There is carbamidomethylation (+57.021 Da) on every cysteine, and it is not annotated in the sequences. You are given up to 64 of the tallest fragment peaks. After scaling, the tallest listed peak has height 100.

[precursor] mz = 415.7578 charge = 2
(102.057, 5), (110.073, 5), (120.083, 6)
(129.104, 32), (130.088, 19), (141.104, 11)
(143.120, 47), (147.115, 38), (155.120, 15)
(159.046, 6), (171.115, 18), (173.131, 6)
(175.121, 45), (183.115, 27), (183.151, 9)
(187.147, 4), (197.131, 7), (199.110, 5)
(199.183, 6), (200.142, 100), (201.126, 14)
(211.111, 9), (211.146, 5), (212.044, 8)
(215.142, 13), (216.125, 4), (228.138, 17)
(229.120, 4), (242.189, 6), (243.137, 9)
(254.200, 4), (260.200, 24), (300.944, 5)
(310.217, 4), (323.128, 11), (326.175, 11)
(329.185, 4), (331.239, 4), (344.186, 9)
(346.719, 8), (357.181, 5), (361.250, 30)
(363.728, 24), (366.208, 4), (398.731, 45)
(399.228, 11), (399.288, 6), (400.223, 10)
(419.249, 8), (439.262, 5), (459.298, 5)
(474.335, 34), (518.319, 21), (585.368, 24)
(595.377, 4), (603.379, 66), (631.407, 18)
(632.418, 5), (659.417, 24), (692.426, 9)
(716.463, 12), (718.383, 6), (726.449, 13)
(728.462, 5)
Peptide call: NLEITLK [0.99]
Monoisotopic mass: 829.4909 Da; Precursor mass error: +12.2 ppm; Residues whose order the peaks leave open: none
Ions assigned:
147.115	y1
260.200	y2
361.250	y3
474.335	y4
603.379	y5
716.463	y6
228.138	b2
357.181	b3
129.104	y1-H2O
130.088	y1-NH3
242.189	y2-H2O
585.368	y5-H2O
211.111	b2-NH3
200.142	a2
329.185	a3
326.175	internal-EIT-H2O
344.186	internal-EIT
102.057	imm(E)

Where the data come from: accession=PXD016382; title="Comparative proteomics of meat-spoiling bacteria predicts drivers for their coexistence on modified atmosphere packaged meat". Sample details: material: bacterial cells; medium: meat simulation medium; time: exponential growth phase. The digesting enzyme was trypsin. MS instrument: Q Exactive HF-X | fragmentation: HCD.